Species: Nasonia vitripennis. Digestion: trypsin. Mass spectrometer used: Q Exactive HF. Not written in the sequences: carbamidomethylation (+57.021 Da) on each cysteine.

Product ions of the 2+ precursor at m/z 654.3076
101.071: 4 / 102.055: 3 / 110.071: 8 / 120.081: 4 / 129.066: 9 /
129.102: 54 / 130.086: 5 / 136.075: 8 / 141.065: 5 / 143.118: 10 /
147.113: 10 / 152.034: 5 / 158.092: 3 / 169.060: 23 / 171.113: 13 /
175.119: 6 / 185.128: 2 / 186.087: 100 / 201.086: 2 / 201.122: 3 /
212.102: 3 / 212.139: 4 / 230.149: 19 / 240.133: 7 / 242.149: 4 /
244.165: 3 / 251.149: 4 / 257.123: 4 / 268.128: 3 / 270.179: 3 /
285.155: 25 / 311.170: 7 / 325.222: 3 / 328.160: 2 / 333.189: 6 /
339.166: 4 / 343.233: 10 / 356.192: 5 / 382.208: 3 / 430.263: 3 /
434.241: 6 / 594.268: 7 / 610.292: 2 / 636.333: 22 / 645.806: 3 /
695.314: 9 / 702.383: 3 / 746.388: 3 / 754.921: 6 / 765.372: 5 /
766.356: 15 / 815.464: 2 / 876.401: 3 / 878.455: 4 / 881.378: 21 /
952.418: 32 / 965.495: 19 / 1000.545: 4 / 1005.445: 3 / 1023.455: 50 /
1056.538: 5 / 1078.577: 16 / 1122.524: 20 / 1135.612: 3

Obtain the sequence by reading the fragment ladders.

The 2+ precursor at m/z 654.3076 corresponds to a neutral mass of 1306.601 Da.

Here is the y series, read from the C-terminus and starting from water plus a proton (19.018):
y1 147.113: +128.095 = K
y2 333.189: +186.076 = W
y3 434.241: +101.052 = T
y4 594.268: +160.027 = C(+57.02)
y5 695.314: +101.046 = T
y6 766.356: +71.042 = A
y7 881.378: +115.022 = D
y8 952.418: +71.040 = A
y9 1023.455: +71.037 = A
y10 1122.524: +99.069 = V
Remainder from the last y ion to MH+: 185.08 = a gap, perhaps A + N, or G + Q

b ladder as read from the N-terminus, with a proton (1.007) as the base:
b2 186.087: +185.080 = a gap, perhaps A + N, or G + Q
b3 285.155: +99.068 = V
b4 356.192: +71.037 = A

These steps get as far as <gap 185.080>VAADATCTWK, leaving the gaps open.

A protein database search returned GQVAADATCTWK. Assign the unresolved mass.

- GQ: calculated 185.080, observed 185.080
Its calculated mass is 1306.598 Da, and the precursor gives 1306.601.

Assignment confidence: 0.99
Peak annotations:
m/z 101.071: Q immonium
m/z 129.102: y1-18
m/z 130.086: y1-17
m/z 143.118: VA-28 internal
m/z 147.113: y1
m/z 158.092: a2
m/z 169.060: b2-17
m/z 171.113: VA internal
m/z 186.087: b2
m/z 242.149: VAA internal
m/z 268.128: b3-17
m/z 285.155: b3
m/z 333.189: y2
m/z 339.166: b4-17
m/z 356.192: b4
m/z 434.241: y3
m/z 594.268: y4
m/z 695.314: y5
m/z 766.356: y6
m/z 881.378: y7
m/z 952.418: y8
m/z 1005.445: y9-18
m/z 1023.455: y9
m/z 1122.524: y10
Another precursor seems to contribute: TKISLEPGTAYK, 2+, precursor 654.36. Ions: b2 230.149, b3 343.233, b4 430.263, y6 636.333, y7 765.372, y8 878.455, y9 965.495, y10 1078.577